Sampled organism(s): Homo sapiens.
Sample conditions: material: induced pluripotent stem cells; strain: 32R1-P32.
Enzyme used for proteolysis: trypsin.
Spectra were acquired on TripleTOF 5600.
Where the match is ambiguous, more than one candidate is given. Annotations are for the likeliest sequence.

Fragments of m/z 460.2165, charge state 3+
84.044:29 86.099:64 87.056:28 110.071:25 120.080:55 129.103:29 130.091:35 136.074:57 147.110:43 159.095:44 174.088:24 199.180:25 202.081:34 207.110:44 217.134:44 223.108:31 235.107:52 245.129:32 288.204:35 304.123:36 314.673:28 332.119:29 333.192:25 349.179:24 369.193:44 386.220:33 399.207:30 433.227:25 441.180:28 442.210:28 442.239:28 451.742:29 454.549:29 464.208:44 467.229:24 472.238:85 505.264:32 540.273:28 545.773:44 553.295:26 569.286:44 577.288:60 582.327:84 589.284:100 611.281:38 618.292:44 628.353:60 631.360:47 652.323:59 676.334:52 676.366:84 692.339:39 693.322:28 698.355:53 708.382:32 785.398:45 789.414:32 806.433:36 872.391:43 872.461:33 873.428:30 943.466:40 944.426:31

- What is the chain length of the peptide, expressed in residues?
  Number of residues: 12.

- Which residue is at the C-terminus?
  Lysine [K].

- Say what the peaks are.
  E-H2O immonium = 84.044 | a1 = 87.056 | H immonium = 110.071 | F immonium = 120.080 | y1-H2O = 129.103 | y1 = 147.110 | a2 = 174.088 | b2 = 202.081 | y2 = 333.192 | parent-NH3^3 = 454.549 | y8^2 = 472.238 | y9^2 = 545.773 | y10^2 = 589.284 | y5 = 698.355 | y6 = 785.398 | y8 = 943.466

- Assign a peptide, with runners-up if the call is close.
  NSSFASSHEVWK
Confidence in the match: 99%

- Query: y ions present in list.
  y1, y2, y5, y6, y8, y9 and y10.

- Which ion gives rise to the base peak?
  m/z 589.284 represents y10^2, namely the last 10 residues (SFASSHEVWK), charge 2+.

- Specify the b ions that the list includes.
  b2.